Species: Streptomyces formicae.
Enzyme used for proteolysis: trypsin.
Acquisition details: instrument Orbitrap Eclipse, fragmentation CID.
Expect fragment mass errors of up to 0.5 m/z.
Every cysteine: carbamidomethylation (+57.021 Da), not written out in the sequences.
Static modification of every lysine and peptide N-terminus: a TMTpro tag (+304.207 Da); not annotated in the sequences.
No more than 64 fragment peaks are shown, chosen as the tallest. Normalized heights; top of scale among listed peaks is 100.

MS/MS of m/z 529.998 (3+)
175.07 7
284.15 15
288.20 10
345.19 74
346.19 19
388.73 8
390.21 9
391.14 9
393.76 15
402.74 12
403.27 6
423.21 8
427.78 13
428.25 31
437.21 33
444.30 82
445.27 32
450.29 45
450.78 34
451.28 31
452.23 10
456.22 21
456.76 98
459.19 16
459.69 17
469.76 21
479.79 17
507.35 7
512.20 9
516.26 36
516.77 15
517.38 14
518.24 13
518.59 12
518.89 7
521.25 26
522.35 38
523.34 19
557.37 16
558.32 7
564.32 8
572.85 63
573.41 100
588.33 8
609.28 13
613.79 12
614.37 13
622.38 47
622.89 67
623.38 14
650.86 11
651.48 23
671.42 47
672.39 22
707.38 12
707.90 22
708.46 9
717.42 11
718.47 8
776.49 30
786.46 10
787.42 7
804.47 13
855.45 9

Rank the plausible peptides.
VIAESLNIVGLR
Confidence: 0.99
Competing matches: nothing close

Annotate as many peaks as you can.
175.07 = y1 +R, 288.20 = y2 +L, 345.19 = y3 +G, 444.30 = y4 +V, 557.37 = y5 +I, 671.42 = y6 +N, 588.33 = b3 +VIA, 717.42 = b4 +E, 804.47 = b5 +S, 459.19 = b6^2 +L, 516.26 = b7^2 +N, 572.85 = b8^2 +I, 622.38 = b9^2 +V, 650.86 = b10^2 +G, 707.38 = b11^2 +L, 786.46 = b5-H2O, 450.29 = b6-H2O^2, 507.35 = b7-H2O^2, 445.27 = y4 13C, 558.32 = y5 13C, 672.39 = y6 13C, 787.42 = b5-H2O 13C

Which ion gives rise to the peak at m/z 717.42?
The ion observed at m/z 717.42 is b4. It represents the first 4 residues (VIAE), charge 1+.

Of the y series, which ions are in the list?
y1, y2, y3, y4, y5 and y6.